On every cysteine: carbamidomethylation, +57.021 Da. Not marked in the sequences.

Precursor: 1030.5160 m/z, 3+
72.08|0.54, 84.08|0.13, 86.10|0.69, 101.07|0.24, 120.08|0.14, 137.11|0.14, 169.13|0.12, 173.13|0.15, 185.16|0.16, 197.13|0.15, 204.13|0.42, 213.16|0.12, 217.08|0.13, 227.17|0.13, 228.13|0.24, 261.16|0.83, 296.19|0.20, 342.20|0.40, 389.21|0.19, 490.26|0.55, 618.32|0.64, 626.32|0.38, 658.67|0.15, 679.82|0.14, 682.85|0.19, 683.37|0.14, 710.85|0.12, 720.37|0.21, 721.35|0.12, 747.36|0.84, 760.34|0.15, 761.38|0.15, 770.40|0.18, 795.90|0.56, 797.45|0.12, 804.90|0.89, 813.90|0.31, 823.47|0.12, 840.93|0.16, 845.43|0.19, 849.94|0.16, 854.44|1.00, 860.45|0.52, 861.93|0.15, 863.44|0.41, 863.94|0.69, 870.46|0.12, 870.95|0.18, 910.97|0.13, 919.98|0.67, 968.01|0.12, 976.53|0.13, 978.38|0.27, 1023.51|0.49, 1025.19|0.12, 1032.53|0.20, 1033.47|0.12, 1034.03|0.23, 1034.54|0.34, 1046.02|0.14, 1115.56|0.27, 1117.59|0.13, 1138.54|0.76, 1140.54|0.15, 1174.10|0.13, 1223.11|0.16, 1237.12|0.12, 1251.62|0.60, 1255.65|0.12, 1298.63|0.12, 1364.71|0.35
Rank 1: VPVLETEHGFLSETSVILDYIEQTQGGK
Reliability: high, 99%
Other possibilities: none close
Modifications: none
Precursor mass error: -11.1 ppm
Share of listed intensity explained: 73%
Bonds covered: 14 of 27
Neutral mass: 3088.526 Da
Residues whose order the peaks leave open: V1-P2, L4-S15, G27-K28
What each peak is: imm V = 72.08; imm K-NH3 = 84.08; imm L/I = 86.10; imm Q = 101.07; imm F = 120.08; a2 = 169.13; b2 = 197.13; y2 = 204.13; int VL = 213.16; int IL = 227.17; y3 = 261.16; b3 = 296.19; int VLE = 342.20; y4 = 389.21; y5 = 490.26; y6 = 618.32; y11²⁺ = 626.32; y12²⁺ = 682.85; b13-H2O²⁺ = 710.85; y7 = 747.36; b14-H2O²⁺ = 761.38; b15-H2O²⁺ = 804.90; b15²⁺ = 813.90; b16-H2O²⁺ = 854.44; y8 = 860.45; b16²⁺ = 863.44; b16²⁺ 13C = 863.94; b17-H2O²⁺ = 910.97; b17²⁺ = 919.98; b18²⁺ = 976.53; y9 = 1023.51; b19²⁺ = 1034.03; b19²⁺ 13C = 1034.54; b20²⁺ = 1115.56; y10 = 1138.54; y11 = 1251.62; y12 = 1364.71

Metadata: The sample originates from Pseudomonas taiwanensis. The study tests whether the three respiratory-chain NADH dehydrogenases of the obligate aerobe Pseudomonas taiwanensis are essential, and how knocking out their genes affects physiology and metabolism. Proteomes of wild type and knockout strains were sampled at early, mid and late exponential growth. Conditions of this sample: strain: VLB120; material: cells. Protease: trypsin. Instrument for these spectra: 6550 iFunnel Q-TOF LC/MS.